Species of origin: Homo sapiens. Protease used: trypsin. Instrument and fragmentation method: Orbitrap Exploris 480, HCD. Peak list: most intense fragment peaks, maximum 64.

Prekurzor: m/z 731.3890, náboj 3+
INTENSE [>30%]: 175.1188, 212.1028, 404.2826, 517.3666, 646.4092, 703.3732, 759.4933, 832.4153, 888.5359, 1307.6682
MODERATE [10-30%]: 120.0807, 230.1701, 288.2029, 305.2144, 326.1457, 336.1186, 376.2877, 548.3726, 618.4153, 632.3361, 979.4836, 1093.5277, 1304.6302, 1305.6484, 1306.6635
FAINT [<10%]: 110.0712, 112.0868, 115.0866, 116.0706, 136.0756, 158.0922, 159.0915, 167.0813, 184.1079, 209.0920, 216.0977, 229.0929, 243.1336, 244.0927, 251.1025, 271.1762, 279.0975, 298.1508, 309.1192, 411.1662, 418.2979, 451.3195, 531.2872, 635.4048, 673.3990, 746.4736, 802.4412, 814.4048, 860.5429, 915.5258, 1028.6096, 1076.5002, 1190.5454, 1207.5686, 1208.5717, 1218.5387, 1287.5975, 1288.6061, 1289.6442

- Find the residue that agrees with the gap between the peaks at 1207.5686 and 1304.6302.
  That is a gap of 97.0616, so it matches proline (P) (residue mass 97.0528).

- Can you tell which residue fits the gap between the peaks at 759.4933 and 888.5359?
  With a residue mass of 129.0426, glutamate (E) matches the gap of 129.0426.

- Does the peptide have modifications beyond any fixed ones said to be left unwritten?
  Yes. Modification(s): a TMTpro tag on the N-terminus.

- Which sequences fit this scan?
  1. (tmtpro)-VLELEPNNFEATNELR, secure

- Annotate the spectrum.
  646.4092 → b3
404.2826 → b1
703.3732 → y6
832.4153 → y7
517.3666 → b2
212.1028 → internal-PN
175.1188 → y1
888.5359 → b5
759.4933 → b4
120.0807 → imm F
288.2029 → y2
326.1457 → internal-PNN
376.2877 → a1
632.3361 → y5
979.4836 → y8
305.2144 → intact tag
1093.5277 → y9
1304.6302 → y11
618.4153 → a3
184.1079 → internal-PN-CO
1208.5717 → y10 iso1
531.2872 → y4
1207.5686 → y10
158.0922 → y1-NH3
814.4048 → y7-H2O
860.5429 → a5
243.1336 → internal-LE
229.0929 → internal-NN
1288.6061 → y11-NH3 iso1
1190.5454 → y10-NH3
271.1762 → y2-NH3
1076.5002 → y9-NH3
112.0868 → imm R-NH3
244.0927 → internal-NE
1287.5975 → y11-NH3
216.0977 → internal-TN